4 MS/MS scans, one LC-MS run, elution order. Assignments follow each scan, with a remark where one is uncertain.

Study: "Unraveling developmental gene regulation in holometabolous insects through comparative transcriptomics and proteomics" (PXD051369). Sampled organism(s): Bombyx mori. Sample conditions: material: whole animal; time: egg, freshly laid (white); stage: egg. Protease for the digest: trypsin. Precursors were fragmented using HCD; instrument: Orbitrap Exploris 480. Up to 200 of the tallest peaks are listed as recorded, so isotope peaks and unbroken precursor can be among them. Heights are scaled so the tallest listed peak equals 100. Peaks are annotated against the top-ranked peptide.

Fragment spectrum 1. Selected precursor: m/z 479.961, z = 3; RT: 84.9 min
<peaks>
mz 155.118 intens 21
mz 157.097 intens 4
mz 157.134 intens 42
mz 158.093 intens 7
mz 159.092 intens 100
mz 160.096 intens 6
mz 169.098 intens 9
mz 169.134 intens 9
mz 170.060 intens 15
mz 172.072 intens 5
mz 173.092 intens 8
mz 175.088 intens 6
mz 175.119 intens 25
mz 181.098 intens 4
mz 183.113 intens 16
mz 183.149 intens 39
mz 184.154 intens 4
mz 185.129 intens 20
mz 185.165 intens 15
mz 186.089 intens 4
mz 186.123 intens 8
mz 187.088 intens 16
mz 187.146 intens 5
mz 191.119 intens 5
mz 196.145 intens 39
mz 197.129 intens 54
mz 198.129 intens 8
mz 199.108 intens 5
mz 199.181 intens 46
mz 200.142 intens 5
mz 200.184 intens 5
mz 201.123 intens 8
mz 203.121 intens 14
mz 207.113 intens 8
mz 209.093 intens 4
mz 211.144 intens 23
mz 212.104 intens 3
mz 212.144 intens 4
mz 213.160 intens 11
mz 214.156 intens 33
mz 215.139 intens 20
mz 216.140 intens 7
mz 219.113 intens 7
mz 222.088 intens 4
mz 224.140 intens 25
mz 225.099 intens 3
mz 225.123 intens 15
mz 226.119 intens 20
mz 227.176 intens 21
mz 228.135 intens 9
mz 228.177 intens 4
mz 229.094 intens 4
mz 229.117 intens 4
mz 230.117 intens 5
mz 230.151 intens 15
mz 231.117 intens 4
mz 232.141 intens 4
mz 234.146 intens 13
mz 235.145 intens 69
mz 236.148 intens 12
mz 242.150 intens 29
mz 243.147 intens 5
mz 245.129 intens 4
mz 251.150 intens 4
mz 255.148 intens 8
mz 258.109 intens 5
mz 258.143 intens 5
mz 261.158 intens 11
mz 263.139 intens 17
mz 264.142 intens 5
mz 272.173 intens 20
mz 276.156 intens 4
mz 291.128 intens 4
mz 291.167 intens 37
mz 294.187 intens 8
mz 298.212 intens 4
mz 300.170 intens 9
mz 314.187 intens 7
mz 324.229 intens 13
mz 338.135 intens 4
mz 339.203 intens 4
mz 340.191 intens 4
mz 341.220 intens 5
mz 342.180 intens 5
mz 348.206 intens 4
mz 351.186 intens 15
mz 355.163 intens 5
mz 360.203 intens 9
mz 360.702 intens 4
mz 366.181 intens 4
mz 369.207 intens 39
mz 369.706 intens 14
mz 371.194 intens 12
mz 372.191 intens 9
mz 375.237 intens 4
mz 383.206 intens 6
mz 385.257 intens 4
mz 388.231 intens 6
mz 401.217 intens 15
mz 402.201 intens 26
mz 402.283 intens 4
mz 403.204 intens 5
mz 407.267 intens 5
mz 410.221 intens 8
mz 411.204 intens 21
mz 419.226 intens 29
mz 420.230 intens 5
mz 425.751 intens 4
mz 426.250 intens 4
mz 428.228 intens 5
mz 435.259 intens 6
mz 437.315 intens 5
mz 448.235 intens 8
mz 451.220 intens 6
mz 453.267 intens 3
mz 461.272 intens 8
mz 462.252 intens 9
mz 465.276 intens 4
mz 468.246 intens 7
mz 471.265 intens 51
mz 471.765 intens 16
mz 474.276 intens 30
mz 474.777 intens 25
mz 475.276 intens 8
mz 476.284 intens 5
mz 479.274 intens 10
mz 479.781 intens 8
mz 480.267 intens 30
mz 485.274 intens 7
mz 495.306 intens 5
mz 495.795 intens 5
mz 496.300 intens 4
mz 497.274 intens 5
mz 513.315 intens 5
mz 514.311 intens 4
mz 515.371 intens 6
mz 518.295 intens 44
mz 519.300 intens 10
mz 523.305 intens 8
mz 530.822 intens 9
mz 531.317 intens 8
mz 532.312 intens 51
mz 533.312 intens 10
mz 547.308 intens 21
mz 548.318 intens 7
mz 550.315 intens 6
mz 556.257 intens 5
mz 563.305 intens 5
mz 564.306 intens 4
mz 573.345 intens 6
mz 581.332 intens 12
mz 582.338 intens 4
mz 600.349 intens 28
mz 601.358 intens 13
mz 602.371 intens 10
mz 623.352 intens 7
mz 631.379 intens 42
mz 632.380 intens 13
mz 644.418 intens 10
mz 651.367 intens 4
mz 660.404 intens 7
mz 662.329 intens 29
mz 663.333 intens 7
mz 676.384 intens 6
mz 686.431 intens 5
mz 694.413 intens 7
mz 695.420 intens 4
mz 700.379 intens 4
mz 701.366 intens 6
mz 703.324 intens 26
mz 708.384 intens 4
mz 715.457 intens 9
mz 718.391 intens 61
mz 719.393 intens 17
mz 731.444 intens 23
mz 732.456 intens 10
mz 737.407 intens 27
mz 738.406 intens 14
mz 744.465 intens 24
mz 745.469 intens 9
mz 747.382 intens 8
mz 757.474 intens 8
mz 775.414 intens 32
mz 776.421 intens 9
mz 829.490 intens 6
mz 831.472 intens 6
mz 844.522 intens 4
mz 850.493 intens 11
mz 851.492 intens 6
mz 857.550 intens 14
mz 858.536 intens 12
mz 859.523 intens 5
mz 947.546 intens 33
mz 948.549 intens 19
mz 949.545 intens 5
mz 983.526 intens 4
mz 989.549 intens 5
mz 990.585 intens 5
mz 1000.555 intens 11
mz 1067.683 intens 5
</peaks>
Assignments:
518.295 y4+
631.379 y5+
214.156 a2+
242.150 b2+
224.140 b2-H2O+
744.465 y6+
225.123 b2-NH3+
857.550 y7+
632.380 y5+ 13C
371.194 b3+
581.332 b5+
519.300 y4+ 13C
745.469 y6+ 13C
461.272 y3+
694.413 b6+
468.246 b4+
451.220 b4-NH3+
573.345 b10-NH3++
258.143 y2-H2O+
1067.683 y9+
582.338 b5+ 13C
276.156 y2+
695.420 b6+ 13C
Suggested sequence: LQEPILLLGK[Carbamidomethyl]EK [65%]; else LQEPILLLGKEK[Carbamidomethyl] [10%]

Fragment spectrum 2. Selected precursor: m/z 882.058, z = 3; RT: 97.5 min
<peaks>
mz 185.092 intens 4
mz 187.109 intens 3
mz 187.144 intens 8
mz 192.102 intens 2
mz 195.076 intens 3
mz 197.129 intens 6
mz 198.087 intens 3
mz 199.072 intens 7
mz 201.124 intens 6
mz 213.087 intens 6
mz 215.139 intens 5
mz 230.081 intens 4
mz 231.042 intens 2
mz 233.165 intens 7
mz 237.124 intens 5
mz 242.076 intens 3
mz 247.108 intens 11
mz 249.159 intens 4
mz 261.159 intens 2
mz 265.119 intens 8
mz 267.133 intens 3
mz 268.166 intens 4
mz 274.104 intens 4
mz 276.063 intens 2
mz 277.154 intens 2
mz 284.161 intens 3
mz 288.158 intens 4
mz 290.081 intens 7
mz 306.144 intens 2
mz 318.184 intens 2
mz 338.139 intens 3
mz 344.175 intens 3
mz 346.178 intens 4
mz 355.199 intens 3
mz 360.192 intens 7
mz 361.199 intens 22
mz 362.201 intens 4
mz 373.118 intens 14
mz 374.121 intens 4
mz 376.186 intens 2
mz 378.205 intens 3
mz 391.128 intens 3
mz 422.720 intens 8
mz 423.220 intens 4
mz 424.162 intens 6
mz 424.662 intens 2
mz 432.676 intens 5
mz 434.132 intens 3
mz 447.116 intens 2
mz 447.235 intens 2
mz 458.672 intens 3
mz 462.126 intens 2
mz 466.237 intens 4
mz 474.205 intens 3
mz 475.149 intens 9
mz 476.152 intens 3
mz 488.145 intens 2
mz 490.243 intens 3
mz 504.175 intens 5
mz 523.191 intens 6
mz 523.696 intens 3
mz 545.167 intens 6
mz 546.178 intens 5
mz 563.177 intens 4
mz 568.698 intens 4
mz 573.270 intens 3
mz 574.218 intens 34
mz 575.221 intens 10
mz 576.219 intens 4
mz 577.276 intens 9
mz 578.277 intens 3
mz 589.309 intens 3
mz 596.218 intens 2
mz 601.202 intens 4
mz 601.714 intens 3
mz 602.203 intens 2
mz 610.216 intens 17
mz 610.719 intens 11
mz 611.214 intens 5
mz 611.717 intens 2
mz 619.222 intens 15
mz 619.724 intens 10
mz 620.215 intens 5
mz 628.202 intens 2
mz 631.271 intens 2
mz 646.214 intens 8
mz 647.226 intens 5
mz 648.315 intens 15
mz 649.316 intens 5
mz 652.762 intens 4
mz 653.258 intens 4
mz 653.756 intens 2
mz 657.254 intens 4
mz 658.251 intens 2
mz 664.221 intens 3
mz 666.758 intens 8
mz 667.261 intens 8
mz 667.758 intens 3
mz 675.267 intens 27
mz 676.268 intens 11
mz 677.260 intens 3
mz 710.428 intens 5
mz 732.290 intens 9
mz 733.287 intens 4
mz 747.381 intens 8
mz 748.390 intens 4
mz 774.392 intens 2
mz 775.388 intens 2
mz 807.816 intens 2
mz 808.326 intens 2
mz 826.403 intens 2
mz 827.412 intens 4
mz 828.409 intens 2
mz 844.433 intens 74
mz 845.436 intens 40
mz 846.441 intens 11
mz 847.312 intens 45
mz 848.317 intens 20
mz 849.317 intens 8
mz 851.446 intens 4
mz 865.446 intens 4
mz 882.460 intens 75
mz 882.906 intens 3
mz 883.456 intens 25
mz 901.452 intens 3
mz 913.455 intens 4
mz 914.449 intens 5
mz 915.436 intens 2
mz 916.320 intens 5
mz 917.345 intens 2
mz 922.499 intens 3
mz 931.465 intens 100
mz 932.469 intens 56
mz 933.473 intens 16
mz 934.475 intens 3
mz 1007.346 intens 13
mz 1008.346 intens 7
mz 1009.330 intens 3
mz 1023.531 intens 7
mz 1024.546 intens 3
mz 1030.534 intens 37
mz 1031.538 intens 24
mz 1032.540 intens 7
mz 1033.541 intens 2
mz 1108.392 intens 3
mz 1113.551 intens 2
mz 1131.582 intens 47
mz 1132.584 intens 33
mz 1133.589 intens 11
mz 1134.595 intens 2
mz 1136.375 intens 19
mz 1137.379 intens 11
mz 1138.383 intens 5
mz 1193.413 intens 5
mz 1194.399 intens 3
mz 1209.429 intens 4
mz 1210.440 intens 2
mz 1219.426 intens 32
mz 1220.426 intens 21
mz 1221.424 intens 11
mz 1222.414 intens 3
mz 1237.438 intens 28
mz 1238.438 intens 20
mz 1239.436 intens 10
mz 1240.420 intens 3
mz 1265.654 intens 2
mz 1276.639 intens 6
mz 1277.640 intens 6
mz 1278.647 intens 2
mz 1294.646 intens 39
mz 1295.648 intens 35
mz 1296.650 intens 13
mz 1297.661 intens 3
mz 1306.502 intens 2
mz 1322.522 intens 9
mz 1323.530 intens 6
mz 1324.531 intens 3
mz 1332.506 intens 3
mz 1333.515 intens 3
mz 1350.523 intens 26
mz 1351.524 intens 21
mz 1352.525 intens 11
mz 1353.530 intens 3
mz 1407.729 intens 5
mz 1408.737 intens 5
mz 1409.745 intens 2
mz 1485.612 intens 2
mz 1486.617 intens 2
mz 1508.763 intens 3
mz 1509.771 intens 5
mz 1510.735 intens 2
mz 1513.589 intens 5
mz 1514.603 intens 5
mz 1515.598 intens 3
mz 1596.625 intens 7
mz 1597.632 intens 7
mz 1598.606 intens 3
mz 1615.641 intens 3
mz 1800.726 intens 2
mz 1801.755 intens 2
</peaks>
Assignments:
931.465 y8+
844.433 y7+
932.469 y8+ 13C
1131.582 y10+
847.312 b8+
845.436 y7+ 13C
1294.646 y11+
1030.534 y9+
1295.648 y11+ 13C
574.218 b5+
1132.584 y10+ 13C
1219.426 b11-H2O+
1237.438 b11+
675.267 b6+
1350.523 b12+
1031.538 y9+ 13C
361.199 y2+
1220.426 b11-H2O+ 13C
1351.524 b12+ 13C
848.317 b8+ 13C
1238.438 b11+ 13C
933.473 y8+ 13C2
648.315 y5+
373.118 internal C[Carbamidomethyl]ET-H2O
1296.650 y11+ 13C2
1007.346 b9+
676.268 b6+ 13C
1133.589 y10+ 13C2
1221.424 b11-H2O+ 13C2
846.441 y7+ 13C2
1352.525 b12+ 13C2
247.108 internal YT-H2O
575.221 b5+ 13C
1239.436 b11+ 13C2
577.276 y4+
732.290 b7+
475.149 b4+
1322.522 a12+
422.720 y7++
747.381 y6+
187.144 internal TL-CO
849.317 b8+ 13C2
265.119 internal YT
1032.540 y9+ 13C2
290.081 internal C[Carbamidomethyl]E
360.192 internal TLY-H2O
1008.346 b9+ 13C
199.072 internal TD[Dehydrated]
1597.632 b14-H2O+ 13C
1596.625 b14-H2O+
1277.640 y11-H2O+ 13C
197.129 internal PV
1323.530 a12+ 13C
1276.639 y11-H2O+
213.087 b2-CH4SO+
201.124 internal VT
1514.603 b13+ 13C
649.316 y5+ 13C
1407.729 y12+
215.139 internal TL
1513.589 b13+
1408.737 y12+ 13C
237.124 internal YT-CO
423.220 y7++ 13C
362.201 y2+ 13C
733.287 b7+ 13C
185.092 internal SP
827.412 y7-NH3+
466.237 y8++
657.254 b6-H2O+
249.159 internal LY-CO
288.158 internal TVS
274.104 internal TGD
374.121 internal C[Carbamidomethyl]ET-H2O 13C
268.166 internal PVA
913.455 y8-H2O+
748.390 y6+ 13C
344.175 y2-NH3+
187.109 internal VS
391.128 internal C[Carbamidomethyl]ET
1353.530 b12+ 13C3
578.277 y4+ 13C
934.475 y8+ 13C3
355.199 internal SPVA
1515.598 b13+ 13C2
284.161 internal VSP
1297.661 y11+ 13C3
1324.531 a12+ 13C2
490.243 y3+
378.205 internal TLY
434.132 internal TGDC[Carbamidomethyl]
1333.515 b12-H2O+ 13C
1332.506 b12-H2O+
476.152 b4+ 13C
277.154 internal LY
1409.745 y12+ 13C2
1278.647 y11-H2O+ 13C2
828.409 y7-NH3+ 13C
1134.595 y10+ 13C3
1033.541 y9+ 13C3
1800.726 b16+
276.063 internal DC[Carbamidomethyl]
Suggested sequence: M[Oxidation]ETD[Dehydrated]VTGDC[Carbamidomethyl]ETLYTVSPVASEWR [35%]; else M[Oxidation]ET[Dehydrated]DVTGDC[Carbamidomethyl]ETLYTVSPVASEWR [25%]; else M[Oxidation]E[Dehydrated]TDVTGDC[Carbamidomethyl]ETLYTVSPVASEWR [15%]; else M[Oxidation]ETDVT[Dehydrated]GDC[Carbamidomethyl]ETLYTVSPVASEWR [5%]

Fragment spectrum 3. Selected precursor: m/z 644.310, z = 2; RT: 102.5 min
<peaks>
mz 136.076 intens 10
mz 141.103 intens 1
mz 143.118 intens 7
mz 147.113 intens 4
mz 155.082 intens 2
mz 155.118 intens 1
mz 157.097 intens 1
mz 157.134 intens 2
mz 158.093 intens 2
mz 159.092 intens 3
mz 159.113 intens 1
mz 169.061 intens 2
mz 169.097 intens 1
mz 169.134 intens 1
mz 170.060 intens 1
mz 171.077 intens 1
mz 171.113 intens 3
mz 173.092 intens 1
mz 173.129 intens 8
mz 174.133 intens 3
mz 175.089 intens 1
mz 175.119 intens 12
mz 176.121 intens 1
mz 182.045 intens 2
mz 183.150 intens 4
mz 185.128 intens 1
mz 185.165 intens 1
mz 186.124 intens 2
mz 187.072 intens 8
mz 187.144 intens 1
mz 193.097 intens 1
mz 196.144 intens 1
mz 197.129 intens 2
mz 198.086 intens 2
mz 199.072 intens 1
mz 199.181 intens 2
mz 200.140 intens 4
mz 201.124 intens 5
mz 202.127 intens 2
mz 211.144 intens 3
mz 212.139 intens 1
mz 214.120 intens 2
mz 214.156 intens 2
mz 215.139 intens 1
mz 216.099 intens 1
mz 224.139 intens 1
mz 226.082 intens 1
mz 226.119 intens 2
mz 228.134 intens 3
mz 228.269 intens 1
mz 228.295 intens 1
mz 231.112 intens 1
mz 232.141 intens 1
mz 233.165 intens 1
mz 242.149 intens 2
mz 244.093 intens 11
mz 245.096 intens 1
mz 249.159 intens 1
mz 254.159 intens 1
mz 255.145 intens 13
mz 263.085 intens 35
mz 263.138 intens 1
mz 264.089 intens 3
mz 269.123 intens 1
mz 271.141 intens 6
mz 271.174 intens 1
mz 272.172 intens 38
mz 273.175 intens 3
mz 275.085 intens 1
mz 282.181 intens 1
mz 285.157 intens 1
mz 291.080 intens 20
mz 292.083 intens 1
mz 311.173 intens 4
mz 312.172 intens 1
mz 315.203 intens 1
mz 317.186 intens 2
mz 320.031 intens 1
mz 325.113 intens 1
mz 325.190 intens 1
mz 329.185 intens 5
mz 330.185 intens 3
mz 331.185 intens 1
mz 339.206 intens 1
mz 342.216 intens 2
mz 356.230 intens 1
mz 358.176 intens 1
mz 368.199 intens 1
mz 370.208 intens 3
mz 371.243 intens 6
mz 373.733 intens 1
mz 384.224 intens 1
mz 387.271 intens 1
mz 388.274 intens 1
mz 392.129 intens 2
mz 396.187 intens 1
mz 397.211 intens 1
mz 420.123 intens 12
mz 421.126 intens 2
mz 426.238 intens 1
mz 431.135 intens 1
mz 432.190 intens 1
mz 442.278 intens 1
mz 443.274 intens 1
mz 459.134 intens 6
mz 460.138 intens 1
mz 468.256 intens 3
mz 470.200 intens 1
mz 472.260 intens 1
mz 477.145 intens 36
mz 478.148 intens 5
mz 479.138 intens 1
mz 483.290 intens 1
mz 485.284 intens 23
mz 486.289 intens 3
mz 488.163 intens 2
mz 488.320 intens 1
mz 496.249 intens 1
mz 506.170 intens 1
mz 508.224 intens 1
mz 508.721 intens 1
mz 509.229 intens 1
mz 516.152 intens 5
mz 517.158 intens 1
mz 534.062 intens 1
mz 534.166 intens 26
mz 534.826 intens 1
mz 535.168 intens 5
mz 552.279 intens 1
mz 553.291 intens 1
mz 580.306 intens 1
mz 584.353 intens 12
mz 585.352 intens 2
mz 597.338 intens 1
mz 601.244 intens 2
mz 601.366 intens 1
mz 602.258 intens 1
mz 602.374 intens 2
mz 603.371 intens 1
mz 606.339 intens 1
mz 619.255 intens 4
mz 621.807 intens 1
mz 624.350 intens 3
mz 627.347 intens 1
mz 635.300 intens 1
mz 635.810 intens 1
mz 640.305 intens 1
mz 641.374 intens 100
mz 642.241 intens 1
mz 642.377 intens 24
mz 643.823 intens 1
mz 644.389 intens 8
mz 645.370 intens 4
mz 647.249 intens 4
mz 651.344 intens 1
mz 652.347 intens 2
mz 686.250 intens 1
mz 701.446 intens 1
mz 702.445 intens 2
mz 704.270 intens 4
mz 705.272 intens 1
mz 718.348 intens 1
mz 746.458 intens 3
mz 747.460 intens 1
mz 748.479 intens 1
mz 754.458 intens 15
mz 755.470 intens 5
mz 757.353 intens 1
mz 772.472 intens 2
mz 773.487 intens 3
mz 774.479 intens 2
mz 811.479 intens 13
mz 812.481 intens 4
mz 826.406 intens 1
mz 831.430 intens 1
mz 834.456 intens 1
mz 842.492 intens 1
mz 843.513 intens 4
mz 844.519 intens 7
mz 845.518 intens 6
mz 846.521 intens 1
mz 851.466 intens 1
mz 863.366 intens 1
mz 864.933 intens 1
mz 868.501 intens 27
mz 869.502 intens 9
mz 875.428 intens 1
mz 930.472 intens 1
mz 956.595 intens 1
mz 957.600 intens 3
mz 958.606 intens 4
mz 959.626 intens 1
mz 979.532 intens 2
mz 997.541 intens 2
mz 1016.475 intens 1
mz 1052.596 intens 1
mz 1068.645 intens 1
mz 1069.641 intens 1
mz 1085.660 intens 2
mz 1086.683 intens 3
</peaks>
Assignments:
641.374 y6+
272.172 y2+
477.145 b4+
263.085 a2+
868.501 y9+
534.166 b5+
642.377 y6+ 13C
485.284 y4+
291.080 b2+
754.458 y7+
811.479 y8+
255.145 y2-NH3+
175.119 y1+
584.353 y5+
420.123 b3+
244.093 internal EGG
869.502 y9+ 13C
187.072 internal EG
143.118 internal GI-CO
271.141 internal GVN
459.134 b4-H2O+
371.243 y3+
478.148 b4+ 13C
535.168 b5+ 13C
516.152 b5-H2O+
812.481 y8+ 13C
619.255 a6+
704.270 b7+
647.249 b6+
311.173 internal NVP
171.113 internal GI
370.208 internal GVNV
273.175 y2+ 13C
486.289 y4+ 13C
624.350 y6-NH3+
468.256 y4-NH3+
228.134 internal GGI
264.089 a2+ 13C
169.061 internal EG-H2O
421.126 b3+ 13C
997.541 y10+
392.129 a3+
197.129 internal VP
979.532 y10-H2O+
585.352 y5+ 13C
158.093 y1-NH3+
214.120 internal VN
186.124 internal VN-CO
506.170 a5+
285.157 internal GGIG
384.224 internal IGVN
426.238 y9-NH3++
705.272 b7+ 13C
292.083 b2+ 13C
157.097 internal GV
245.096 internal EGG 13C
635.300 prec-H2O++
851.466 y9-NH3+
169.134 internal VP-CO
460.138 b4-H2O+ 13C
226.082 internal EGG-H2O
176.121 y1+ 13C
517.158 b5-H2O+ 13C
Suggested sequence: C[Pyro-carbamidomethyl]FEGGIGVNVPR [75%]

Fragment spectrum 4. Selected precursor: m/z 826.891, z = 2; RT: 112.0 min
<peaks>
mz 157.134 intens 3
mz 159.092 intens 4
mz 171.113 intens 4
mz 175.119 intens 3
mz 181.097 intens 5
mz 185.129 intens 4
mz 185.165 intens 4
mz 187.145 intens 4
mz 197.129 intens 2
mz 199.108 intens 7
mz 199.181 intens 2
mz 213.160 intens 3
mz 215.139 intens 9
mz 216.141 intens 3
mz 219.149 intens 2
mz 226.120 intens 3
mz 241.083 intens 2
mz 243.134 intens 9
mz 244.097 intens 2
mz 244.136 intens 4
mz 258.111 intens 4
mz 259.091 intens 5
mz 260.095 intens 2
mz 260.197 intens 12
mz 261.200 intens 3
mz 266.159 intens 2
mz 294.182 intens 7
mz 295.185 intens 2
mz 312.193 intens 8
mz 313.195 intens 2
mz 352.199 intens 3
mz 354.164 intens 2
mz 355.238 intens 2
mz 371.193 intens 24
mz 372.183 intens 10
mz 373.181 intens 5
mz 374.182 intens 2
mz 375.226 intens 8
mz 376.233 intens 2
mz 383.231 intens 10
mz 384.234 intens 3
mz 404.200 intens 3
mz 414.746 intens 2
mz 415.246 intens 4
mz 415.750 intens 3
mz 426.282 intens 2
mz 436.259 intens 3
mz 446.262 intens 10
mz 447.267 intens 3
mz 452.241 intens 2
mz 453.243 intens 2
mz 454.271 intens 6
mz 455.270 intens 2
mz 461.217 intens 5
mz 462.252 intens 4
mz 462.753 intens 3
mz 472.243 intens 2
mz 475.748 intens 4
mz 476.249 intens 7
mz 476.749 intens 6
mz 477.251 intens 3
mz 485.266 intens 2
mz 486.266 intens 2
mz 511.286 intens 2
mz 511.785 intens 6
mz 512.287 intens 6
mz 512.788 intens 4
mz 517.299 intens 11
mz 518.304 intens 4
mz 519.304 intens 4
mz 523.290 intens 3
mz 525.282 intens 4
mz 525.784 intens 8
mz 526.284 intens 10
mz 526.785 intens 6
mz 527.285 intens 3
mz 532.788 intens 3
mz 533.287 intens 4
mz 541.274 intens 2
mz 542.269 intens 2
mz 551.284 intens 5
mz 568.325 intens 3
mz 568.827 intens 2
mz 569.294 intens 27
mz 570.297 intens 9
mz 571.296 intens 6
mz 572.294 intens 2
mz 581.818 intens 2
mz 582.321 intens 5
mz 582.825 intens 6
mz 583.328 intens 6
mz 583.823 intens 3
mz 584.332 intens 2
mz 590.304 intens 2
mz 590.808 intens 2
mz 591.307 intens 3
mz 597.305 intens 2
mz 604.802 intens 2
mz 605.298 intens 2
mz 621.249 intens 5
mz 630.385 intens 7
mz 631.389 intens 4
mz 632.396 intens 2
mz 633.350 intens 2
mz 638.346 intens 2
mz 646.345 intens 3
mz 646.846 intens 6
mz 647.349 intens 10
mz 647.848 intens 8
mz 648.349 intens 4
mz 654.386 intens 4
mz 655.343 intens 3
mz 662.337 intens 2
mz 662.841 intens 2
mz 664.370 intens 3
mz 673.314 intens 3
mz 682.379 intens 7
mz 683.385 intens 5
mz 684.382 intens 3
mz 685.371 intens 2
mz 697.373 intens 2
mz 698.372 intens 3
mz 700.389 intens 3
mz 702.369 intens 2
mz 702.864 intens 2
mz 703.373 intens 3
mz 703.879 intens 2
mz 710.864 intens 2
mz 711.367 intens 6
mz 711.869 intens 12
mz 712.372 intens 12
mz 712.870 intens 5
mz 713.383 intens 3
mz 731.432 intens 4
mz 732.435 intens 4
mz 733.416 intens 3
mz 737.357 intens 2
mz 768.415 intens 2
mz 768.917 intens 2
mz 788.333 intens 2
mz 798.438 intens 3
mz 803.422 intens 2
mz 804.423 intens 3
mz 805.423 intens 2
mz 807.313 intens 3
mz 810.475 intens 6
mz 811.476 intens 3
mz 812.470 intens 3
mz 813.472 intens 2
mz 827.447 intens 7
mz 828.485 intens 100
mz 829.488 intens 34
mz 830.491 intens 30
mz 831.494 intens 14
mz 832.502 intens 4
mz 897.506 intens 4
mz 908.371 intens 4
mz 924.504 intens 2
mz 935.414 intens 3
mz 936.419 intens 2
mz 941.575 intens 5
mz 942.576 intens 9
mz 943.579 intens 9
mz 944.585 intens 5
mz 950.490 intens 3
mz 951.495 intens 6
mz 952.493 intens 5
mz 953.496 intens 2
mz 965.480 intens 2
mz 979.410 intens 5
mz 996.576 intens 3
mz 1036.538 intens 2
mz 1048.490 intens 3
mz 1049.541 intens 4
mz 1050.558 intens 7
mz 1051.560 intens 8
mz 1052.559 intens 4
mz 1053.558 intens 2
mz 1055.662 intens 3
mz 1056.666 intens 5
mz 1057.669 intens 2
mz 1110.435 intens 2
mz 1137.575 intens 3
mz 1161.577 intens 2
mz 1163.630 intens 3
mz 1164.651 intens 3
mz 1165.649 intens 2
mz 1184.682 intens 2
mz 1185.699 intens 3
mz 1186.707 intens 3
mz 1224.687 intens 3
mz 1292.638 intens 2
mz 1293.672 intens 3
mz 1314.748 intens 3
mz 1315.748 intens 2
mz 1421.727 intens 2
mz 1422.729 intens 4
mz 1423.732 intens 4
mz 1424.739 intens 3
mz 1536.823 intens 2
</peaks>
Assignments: -
Suggested sequence: no peptide assigned